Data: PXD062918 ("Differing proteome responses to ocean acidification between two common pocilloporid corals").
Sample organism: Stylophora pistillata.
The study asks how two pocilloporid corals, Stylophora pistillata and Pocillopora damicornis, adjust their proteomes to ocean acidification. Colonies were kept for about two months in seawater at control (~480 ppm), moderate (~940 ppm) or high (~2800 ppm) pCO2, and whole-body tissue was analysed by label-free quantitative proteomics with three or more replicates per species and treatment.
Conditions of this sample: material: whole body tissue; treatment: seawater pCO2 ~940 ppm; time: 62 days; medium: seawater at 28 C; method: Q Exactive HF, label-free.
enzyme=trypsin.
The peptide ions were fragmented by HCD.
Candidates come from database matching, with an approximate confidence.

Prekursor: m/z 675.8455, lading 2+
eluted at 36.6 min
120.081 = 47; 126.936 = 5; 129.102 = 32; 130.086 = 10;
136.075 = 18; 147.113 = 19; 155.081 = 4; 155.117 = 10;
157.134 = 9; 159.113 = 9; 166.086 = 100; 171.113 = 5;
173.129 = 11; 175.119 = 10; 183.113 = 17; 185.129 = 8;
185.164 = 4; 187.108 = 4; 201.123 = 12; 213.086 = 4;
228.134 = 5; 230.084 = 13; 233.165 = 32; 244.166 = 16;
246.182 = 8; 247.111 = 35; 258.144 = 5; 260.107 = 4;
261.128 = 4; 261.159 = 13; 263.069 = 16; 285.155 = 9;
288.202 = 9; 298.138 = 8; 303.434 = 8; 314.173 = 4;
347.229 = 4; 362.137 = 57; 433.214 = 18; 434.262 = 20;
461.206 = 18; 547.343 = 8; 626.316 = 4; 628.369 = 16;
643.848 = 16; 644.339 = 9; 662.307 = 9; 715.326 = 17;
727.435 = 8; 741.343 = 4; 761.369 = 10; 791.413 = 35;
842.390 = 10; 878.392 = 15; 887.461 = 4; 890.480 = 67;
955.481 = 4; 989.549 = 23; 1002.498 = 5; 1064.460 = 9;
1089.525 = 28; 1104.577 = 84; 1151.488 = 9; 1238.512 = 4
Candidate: VM(+15.99)DVVDEISTVK
Estimated probability: 99%
PTMs: oxidation on M2
Chemical formula: C57H99N13O22S
Precursor error: +1.2 ppm
Explained intensity: 47%
Source protein: Coactosin-like protein (coaA, A0A2B4RQ61)
Location: 251-262
Taxon: Stylophora pistillata
Precursor neutral mass: 1349.676 Da
Stretches of unproven order: D6-E7
Fragment matches: 1104.58 y10; 890.48 y8; 362.14 b3; 791.41 y7; 247.11 b2; 129.10 y1-H2O; 989.55 y9; 434.26 y4; 147.11 y1; 461.21 b4; 433.21 a4; 183.11 b2-CH4SO; 643.85 parent-CH4SO(2+); 130.09 y1-NH3; 298.14 b3-CH4SO; 547.34 y5; 246.18 y2; 347.23 y3; 314.17 internal DVV; 626.32 y11(2+)
Another precursor seems to contribute: FLSDC(+57.02)VGPVVEK (2+), giving 261.16 b2; 628.37 y6; 727.44 y7; 887.46 y8; 1002.50 y9; 1089.53 y10